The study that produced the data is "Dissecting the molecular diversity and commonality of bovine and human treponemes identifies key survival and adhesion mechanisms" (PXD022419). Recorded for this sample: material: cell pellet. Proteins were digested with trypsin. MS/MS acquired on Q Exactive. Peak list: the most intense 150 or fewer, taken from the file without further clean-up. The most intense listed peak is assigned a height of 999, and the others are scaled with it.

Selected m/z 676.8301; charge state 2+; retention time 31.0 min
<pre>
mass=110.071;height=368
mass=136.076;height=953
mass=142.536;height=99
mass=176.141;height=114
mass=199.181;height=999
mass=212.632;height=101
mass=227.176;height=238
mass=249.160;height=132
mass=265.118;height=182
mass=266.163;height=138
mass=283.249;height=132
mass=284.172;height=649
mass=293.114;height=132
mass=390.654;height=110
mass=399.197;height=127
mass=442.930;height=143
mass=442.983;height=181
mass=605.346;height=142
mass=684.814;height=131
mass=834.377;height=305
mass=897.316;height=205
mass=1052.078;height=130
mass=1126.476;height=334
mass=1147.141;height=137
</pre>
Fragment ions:
m/z 199.181: a2
m/z 136.076: Y immonium
m/z 284.172: y2
m/z 110.071: H immonium
m/z 1126.476: y9
m/z 834.377: y7
m/z 227.176: b2
m/z 265.118: int. YE-CO
m/z 266.163: y2-H2O
m/z 293.114: int. YE
m/z 399.197: y3
Peptide call: ILYESYNADHK (fairly high, 90%)
Modifications: none | Theoretical neutral mass: 1351.6408 Da | Error: +3.6 ppm | Bonds covered: 4 of 10 | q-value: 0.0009